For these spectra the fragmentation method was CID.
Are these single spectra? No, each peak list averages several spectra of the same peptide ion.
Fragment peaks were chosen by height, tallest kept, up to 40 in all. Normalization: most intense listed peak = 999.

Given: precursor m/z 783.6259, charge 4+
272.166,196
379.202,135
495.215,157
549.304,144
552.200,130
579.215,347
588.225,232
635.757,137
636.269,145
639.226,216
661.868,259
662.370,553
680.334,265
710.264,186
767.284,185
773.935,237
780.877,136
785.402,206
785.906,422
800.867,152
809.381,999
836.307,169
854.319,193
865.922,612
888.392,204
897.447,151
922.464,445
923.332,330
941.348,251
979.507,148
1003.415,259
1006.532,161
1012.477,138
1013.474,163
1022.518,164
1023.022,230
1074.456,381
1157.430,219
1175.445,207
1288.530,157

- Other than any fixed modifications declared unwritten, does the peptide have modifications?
  Modifications to report: none.

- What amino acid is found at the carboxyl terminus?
  Arginine (R).

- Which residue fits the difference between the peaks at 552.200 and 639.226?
  It works out to 87.026, which fits serine (S) (residue mass 87.032).

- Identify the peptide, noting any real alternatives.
  HSDPDSAGSSFSILLGNSPHLDGQYAVFGR
Reliability: high

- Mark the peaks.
  809.381 y_15^2+; 865.922 y_16^2+; 922.464 y_17^2+; 579.215 b_12-H2O^2+; 923.332 b_10-H2O; 680.334 y_12^2+; 941.348 b_10; 588.225 b_12^2+; 1023.022 y_19^2+ M+1; 1157.430 b_12-H2O; 639.226 b_6; 1175.445 b_12; 854.319 b_9; 710.264 b_7; 767.284 b_8; 836.307 b_9-H2O; 1022.518 y_19^2+; 1013.474 y_9 M+1; 1288.530 b_13; 800.867 y_15-NH3^2+; 897.447 y_8; 636.269 b_13-H2O^2+ M+1; 549.304 y_5; 1012.477 y_9; 635.757 b_13-H2O^2+; 780.877 y_14^2+; 379.202 y_3; 552.200 b_5

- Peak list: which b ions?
  b5, b6, b7, b8, b9, b10, b12 and b13.

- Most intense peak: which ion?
  Ion: y_15^2+. m/z: 809.381. Corresponds to the last 15 residues (GNSPHLDGQYAVFGR), charge 2+.